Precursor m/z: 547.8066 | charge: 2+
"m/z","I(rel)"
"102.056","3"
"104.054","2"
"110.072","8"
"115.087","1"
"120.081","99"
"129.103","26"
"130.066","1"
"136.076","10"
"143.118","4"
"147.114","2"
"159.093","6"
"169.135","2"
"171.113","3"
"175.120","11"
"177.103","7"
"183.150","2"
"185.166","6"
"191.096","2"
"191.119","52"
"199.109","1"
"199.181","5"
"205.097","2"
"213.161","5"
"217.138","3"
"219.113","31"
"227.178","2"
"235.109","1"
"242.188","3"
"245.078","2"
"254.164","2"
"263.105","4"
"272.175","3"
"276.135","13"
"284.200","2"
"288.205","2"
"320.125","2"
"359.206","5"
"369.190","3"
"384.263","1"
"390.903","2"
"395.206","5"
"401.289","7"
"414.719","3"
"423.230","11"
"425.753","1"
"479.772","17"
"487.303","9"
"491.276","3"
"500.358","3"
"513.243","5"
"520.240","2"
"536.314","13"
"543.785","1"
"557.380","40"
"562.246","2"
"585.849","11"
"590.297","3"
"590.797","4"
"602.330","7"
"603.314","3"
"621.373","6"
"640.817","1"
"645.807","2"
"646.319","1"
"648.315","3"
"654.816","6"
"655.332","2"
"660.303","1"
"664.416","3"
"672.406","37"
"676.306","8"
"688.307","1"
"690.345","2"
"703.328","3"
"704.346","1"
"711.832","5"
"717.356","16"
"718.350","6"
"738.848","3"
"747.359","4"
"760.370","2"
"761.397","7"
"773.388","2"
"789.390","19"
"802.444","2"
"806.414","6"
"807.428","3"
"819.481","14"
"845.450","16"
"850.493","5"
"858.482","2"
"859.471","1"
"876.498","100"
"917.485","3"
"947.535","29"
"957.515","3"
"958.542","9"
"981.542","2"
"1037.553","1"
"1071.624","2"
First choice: FAGFDGVIIR (99%)
Share of listed intensity explained: 61% | Cleavages seen: 9 of 9 | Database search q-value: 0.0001 | Measured neutral mass: 1093.599 Da
Interpreted peaks: F immonium at 120.081, y1 at 175.120, int. GF-CO at 177.103, int. VI-CO at 185.166, a2 at 191.119, int. II-CO at 199.181, int. GF at 205.097, int. VI at 213.161, b2 at 219.113, int. II at 227.178, int. FD-CO at 235.109, int. FD at 263.105, b3 at 276.135, y2 at 288.205, int. GFD at 320.125, y3-NH3 at 384.263, y3 at 401.289, y4 at 500.358, y5 at 557.380, y6 at 672.406, b7-H2O at 676.306, b8-H2O at 789.390, y7-NH3 at 802.444, y7 at 819.481, y8-H2O at 858.482, y8-NH3 at 859.471, y8 at 876.498, y9 at 947.535
Further peaks fit a co-eluting peptide: RPDGSYIKFDENAAVIIKDDKSPR/5 at m/z 547.69, with b2 at 254.164, y2 at 272.175, y3 at 359.206, b3 at 369.190, y4 at 487.303, b5 at 513.243, y5 at 602.330, y6 at 717.356, y7 at 845.450, b8 at 917.485, y8 at 958.542, y9 at 1071.624

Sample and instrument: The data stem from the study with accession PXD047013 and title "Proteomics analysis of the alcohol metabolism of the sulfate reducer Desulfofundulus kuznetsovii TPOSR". Sample source (organism): Desulfofundulus sp. TPOSR. Conditions of this sample: strain: TPOSR (DSM 110707); genome: GCF_011393055.1; material: cells; treatment: lactate (20 mM) as electron donor; time: mid-exponential phase. The digesting enzyme was trypsin. Acquisition details: instrument Orbitrap Exploris 480, fragmentation HCD.